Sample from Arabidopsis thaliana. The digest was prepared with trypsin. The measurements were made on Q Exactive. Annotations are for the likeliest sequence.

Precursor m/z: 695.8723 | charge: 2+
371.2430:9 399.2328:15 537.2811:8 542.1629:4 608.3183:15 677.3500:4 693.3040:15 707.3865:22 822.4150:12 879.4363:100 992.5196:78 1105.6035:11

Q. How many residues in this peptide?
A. Length: 13 residues.

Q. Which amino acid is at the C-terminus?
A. R, that is, arginine.

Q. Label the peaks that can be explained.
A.
y4 537.2811
y5 +A 608.3183
y6 +V 707.3865
y7 +D 822.4150
y8 +G 879.4363
y9 +L 992.5196
y10 +L 1105.6035

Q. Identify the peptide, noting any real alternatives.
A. GDLLLGDVAFQSR (very high)